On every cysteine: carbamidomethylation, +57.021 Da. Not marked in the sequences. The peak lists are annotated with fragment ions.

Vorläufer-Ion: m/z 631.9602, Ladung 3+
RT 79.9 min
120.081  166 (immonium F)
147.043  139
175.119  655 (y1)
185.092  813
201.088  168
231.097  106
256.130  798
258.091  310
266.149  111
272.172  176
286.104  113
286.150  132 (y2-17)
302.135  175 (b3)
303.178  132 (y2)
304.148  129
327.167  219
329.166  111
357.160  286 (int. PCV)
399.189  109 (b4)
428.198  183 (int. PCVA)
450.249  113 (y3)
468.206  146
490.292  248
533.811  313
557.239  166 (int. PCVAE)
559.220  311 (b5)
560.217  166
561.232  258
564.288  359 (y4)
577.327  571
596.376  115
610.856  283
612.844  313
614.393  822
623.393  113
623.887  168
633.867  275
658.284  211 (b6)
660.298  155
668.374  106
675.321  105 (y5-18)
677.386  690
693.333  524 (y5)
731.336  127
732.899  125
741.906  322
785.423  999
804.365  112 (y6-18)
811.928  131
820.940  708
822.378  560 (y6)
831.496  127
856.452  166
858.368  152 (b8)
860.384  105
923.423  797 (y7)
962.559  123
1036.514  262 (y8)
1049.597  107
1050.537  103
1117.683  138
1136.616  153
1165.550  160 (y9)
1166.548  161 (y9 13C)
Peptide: TGE(me)PCVAELTEENFQR (prob. 85%); something unlisted (prob. 15%)
Matched intensity: 34%
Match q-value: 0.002
Source protein: ELKS/Rab6-interacting/CAST family member 1 (Erc1, Q99MI1)
Location: 254-269
Organism: Mus musculus
Precursor neutral mass: 1892.859 Da

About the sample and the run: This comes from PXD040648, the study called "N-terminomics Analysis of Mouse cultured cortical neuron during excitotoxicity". organism=Mus musculus. Digest: trypsin. For these measurements the instrument was LTQ Orbitrap and fragmentation was done by HCD.